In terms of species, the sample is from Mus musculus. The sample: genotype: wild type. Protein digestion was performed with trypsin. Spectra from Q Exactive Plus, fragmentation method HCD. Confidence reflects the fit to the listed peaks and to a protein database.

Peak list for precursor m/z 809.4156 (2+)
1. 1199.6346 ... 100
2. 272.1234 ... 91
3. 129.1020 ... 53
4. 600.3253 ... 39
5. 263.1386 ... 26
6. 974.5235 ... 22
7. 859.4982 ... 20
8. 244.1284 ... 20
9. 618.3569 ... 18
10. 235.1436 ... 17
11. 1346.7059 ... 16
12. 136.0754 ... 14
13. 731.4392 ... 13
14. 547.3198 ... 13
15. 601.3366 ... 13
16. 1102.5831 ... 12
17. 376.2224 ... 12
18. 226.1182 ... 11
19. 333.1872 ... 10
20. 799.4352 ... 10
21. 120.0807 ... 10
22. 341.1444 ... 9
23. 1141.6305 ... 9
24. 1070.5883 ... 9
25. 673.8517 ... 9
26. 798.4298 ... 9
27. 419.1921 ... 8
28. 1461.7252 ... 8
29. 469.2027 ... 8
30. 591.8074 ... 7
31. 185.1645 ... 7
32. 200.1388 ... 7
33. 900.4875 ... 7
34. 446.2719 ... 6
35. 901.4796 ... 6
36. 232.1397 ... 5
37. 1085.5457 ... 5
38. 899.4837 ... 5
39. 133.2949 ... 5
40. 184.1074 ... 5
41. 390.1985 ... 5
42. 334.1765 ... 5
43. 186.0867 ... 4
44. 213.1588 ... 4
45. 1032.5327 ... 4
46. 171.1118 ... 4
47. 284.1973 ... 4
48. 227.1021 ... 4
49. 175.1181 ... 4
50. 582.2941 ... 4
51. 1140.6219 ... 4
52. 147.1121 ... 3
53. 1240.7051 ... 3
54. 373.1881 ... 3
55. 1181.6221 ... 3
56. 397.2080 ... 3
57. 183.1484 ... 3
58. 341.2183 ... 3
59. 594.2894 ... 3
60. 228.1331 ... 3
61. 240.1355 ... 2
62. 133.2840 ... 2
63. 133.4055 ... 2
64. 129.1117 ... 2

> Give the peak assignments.
120.08 -> F immonium, 129.10 -> a1, 129.11 -> R immonium, 175.12 -> y1, 226.12 -> internal PQ, 232.14 -> y2, 244.13 -> a2, 272.12 -> b2, 333.19 -> y3, 341.14 -> internal PQD, 373.19 -> internal FPQ, 419.19 -> b3, 446.27 -> y4, 469.20 -> internal PQDQ, 547.32 -> y5, 591.81 -> y11-NH3(2+), 600.33 -> y11(2+), 618.36 -> y6, 673.85 -> y12(2+), 731.44 -> y7, 859.50 -> y8, 974.52 -> y9, 1085.55 -> y10-NH3, 1102.58 -> y10, 1181.62 -> y11-H2O, 1199.63 -> y11, 1346.71 -> y12, 1461.73 -> y13

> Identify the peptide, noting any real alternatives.
(+57.02)-VDFPQDQLATLTGR - 85%

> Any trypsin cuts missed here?
No missed cleavages.

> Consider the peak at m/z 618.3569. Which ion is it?
m/z 618.3569 is assigned as y6, that is, the last 6 residues (ATLTGR), charge 1+.